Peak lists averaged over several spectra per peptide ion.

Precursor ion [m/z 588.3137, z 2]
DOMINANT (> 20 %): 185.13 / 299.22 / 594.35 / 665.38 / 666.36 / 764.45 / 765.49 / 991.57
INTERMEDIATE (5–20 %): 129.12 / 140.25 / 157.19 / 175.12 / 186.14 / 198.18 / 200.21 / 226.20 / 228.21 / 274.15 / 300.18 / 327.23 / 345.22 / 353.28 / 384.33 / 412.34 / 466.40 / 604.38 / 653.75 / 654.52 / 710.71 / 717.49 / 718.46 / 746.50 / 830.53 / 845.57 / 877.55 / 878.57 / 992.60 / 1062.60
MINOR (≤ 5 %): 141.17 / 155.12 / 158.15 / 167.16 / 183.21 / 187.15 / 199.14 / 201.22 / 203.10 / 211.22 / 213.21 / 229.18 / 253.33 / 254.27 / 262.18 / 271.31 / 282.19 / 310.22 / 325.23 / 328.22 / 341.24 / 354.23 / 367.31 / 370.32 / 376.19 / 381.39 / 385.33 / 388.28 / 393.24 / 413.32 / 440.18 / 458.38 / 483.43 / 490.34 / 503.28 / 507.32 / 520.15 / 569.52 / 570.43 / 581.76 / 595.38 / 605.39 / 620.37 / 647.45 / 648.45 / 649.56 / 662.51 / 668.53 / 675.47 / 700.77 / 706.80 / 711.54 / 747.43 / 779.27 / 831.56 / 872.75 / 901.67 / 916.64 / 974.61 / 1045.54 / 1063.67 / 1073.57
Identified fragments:
157.19  a2 or y1-H2O
167.16  b2-H2O
175.12  y1
185.13  b2
262.18  y2
271.31  a3
282.19  b3-NH3
299.22  b3
376.19  y3-NH3
384.33  a4
393.24  y3
412.34  b4
413.32  b4+i
507.32  y4
594.35  y5
595.38  y5+i
647.45  y6-H2O
665.38  y6
666.36  y6+i
746.50  y7-H2O
764.45  y7
877.55  y8
878.57  y8+i
991.57  y9
992.60  y9+i
1045.54  y10-NH3
1062.60  y10
1063.67  y10+i
Call: IANLVASNMSR (very strong, 99%)
Calculated mass: 1174.6128 Da; Explained intensity: 59%; Backbone bonds with an ion: 10 of 10; Order not shown by the fragments: none

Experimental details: The sample comes from Zea mays. Fragmentation | HCD. Fragment m/z values are accurate only to about 0.5.